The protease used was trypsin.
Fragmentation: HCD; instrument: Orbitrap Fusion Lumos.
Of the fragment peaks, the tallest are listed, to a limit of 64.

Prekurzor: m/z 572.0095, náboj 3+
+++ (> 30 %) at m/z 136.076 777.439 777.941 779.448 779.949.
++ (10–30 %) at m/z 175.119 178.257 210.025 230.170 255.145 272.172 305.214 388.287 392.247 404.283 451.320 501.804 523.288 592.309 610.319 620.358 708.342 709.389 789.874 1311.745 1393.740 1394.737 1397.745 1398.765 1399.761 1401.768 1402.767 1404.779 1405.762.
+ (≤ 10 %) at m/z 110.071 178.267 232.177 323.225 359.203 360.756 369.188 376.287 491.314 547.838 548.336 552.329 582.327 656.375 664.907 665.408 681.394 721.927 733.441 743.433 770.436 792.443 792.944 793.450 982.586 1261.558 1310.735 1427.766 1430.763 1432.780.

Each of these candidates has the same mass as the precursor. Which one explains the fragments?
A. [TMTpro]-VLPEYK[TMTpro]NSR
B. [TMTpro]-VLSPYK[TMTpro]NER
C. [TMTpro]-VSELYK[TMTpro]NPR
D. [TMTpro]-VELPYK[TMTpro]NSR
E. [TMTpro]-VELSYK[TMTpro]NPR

C. Number of matched b and y ions: 3 for A, 3 for B, 10 for C, 3 for D and 7 for E.

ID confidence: confident, 99%
Fragment annotation:
136.076 → immonium Y
305.214 → tag ion
404.283 → b1
620.358 → b3
272.172 → y2
255.145 → y2-NH3
175.119 → y1
733.441 → b4
548.336 → y6^2+ isotope
721.927 → b7^2+
547.838 → y6^2+
491.314 → b2
369.188 → y3-NH3
665.408 → b6^2+ isotope
664.907 → b6^2+
376.287 → a1
1310.735 → y8